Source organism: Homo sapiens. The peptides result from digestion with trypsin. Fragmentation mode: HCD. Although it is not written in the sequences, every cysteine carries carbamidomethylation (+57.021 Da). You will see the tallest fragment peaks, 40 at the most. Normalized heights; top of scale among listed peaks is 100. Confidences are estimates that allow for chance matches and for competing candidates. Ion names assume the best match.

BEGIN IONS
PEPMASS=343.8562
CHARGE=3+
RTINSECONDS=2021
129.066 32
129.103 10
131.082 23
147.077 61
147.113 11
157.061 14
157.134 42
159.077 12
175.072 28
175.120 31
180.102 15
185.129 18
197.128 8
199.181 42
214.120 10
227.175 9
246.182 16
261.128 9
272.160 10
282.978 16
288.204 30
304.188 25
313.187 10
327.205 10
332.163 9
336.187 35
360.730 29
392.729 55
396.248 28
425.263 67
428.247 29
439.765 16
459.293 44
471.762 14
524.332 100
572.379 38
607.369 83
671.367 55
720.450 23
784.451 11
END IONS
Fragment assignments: 175.120 (y1 +R); 288.204 (y2 +L); 425.263 (y3 +H); 524.332 (y4 +V); 671.367 (y5 +M[+15.9949]); 336.187 (y5²⁺); 784.451 (y6 +L); 392.729 (y6²⁺); 428.247 (y7²⁺ +A); 471.762 (y8²⁺ +S); 175.072 (b2 +SS); 607.369 (y5-CH4SO); 304.188 (y5-CH4SO²⁺); 720.450 (y6-CH4SO); 360.730 (y6-CH4SO²⁺); 396.248 (y7-CH4SO²⁺); 439.765 (y8-CH4SO²⁺); 157.061 (b2-H2O); 147.077 (a2); 131.082 (int(SA-CO)); 157.134 (int(AL-CO)); 159.077 (int(SA)); 185.129 (int(AL)); 261.128 (int(LM[+15.9949])); 272.160 (int(SAL)); 332.163 (int(ALM[+15.9949]))
Ranked matches: {"SSALM[+15.9949]VHLR": 0.99}
Elemental formula: C43H76N14O13S
Calculated monoisotopic mass: 1028.5437 Da
Precursor error: +3.0 ppm
Explained intensity: 76%
Cleavages seen: 8 of 8
Precursor neutral mass: 1028.547 Da